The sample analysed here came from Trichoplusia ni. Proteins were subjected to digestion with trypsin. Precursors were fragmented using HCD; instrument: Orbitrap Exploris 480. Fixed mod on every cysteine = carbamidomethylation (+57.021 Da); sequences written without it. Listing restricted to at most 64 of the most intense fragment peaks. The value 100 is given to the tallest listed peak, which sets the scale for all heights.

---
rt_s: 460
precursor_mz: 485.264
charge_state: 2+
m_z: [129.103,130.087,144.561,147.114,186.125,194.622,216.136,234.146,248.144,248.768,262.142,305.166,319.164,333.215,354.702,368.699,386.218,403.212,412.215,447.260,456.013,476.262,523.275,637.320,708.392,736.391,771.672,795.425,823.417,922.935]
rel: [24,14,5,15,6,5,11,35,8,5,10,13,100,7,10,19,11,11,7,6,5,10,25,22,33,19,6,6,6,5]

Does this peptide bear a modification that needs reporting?
Modifications to report: none.

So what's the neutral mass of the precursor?
Using (m/z − 1.00728) × 2, the mass is 968.513 Da.

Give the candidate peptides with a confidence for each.
1) RTQHNVSK [very strong]

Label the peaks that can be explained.
129.10 [y1-H2O]; 130.09 [y1-NH3]; 147.11 [y1]; 216.14 [y2-H2O]; 234.15 [y2]; 262.14 [b4²⁺]; 319.16 [b5²⁺]; 333.22 [y3]; 368.70 [b6²⁺]; 386.22 [b3]; 403.21 [b7-H2O²⁺]; 412.22 [b7²⁺]; 447.26 [y4]; 476.26 [precursor-H2O²⁺]; 523.28 [b4]; 637.32 [b5]; 708.39 [a6]; 736.39 [b6]; 795.43 [a7]; 823.42 [b7]

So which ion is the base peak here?
Ion: b5²⁺. m/z: 319.164. Corresponds to the first 5 residues (RTQHN), charge 2+.

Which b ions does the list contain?
b3, b4, b5, b6 and b7.

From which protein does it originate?
Kinesin-like protein KIF20B isoform X1 (LOC113499871, A0A7E5W7P1), residues 96 to 103.

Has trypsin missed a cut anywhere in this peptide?
Yes; the enzyme missed 1, after R1.